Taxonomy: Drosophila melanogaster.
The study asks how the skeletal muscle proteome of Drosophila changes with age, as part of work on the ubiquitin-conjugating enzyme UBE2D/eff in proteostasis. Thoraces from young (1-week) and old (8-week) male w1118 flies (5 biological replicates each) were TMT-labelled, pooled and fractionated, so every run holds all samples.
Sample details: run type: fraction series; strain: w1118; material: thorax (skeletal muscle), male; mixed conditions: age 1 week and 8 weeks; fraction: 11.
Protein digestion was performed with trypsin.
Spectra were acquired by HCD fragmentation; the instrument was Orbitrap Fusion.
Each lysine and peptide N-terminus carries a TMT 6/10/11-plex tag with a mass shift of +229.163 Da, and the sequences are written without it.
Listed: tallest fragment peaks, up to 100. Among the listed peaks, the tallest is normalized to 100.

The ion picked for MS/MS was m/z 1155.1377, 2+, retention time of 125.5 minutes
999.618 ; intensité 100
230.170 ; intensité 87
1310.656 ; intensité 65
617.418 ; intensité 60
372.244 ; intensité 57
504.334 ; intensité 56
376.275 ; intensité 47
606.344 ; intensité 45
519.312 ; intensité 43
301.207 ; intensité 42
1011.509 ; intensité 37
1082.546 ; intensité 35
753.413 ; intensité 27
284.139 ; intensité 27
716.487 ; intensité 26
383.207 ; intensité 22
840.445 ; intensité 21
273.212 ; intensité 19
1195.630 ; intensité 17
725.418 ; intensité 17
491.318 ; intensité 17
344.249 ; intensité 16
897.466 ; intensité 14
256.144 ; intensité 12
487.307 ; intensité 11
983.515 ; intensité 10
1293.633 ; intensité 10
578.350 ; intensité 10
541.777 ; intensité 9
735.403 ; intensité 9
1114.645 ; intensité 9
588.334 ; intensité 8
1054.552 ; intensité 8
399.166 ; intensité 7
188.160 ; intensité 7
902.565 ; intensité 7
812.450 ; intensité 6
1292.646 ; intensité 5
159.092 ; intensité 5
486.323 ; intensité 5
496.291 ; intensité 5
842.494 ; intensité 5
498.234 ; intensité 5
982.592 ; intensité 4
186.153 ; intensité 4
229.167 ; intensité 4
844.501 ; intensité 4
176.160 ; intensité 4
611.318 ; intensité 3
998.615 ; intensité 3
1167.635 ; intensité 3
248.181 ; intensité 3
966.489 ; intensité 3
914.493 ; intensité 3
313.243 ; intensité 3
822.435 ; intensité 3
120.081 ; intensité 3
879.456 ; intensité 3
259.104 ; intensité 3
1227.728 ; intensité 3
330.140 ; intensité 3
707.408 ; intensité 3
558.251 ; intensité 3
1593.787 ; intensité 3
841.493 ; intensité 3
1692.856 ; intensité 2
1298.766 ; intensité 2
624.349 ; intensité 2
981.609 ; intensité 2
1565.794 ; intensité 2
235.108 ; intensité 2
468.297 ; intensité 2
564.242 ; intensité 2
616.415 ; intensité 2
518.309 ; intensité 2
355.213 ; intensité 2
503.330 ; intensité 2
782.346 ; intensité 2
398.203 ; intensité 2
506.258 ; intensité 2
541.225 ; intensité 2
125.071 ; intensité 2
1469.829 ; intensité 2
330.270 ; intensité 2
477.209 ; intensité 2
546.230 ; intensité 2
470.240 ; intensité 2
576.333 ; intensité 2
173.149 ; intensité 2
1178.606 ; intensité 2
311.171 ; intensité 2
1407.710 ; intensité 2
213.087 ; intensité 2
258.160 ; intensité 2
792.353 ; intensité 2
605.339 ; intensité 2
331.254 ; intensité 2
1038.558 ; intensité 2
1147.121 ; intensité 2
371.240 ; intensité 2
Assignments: 376.28 (y(1) +K); 504.33 (y(2) +Q); 617.42 (y(3) +I); 716.49 (y(4) +V); 902.57 (y(5) +W); 999.62 (y(6) +P); 1114.65 (y(7) +D); 1227.73 (y(8) +L); 1298.77 (y(9) +A); 1469.83 (y(11) +GN); 301.21 (b(1) +A); 372.24 (b(2) +A); 519.31 (b(3) +F); 606.34 (b(4) +S); 753.41 (b(5) +F); 840.45 (b(6) +S); 897.47 (b(7) +G); 1011.51 (b(8) +N); 1082.55 (b(9) +A); 1195.63 (b(10) +L); 1310.66 (b(11) +D); 1407.71 (b(12) +P); 1593.79 (b(13) +W); 1692.86 (b(14) +V); 486.32 (y(2)-18); 487.31 (y(2)-17); 982.59 (y(6)-17); 588.33 (b(4)-18); 735.40 (b(5)-18); 822.44 (b(6)-18); 879.46 (b(7)-18); 1178.61 (b(10)-17); 1292.65 (b(11)-18); 1293.63 (b(11)-17); 273.21 (a(1)); 344.25 (a(2)); 491.32 (a(3)); 578.35 (a(4)); 725.42 (a(5)); 812.45 (a(6)); 983.52 (a(8)); 1054.55 (a(9)); 1167.64 (a(10)); 1565.79 (a(13)); 213.09 (DP internal); 235.11 (FS internal); 256.14 (PW-28 internal); 259.10 (SGN internal); 284.14 (PW internal); 330.14 (SGNA internal); 383.21 (PWV internal); 399.17 (DPW internal); 496.29 (PWVI internal); 498.23 (DPWV internal); 624.35 (PWVIQ internal); 120.08 (imm. F); 159.09 (imm. W); 230.17 (intact tag)
Match: AAFSFSGNALDPWVIQK (0.99)
Modifications: only the fixed ones; Formula: C103[13C]8H167N23[15N]2O28; Theoretical neutral mass: 2308.2621 Da; Precursor error: -0.6 ppm; Bond coverage: 16 of 16; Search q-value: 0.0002; Precursor neutral mass: 2308.261 Da; Order not shown by the fragments: none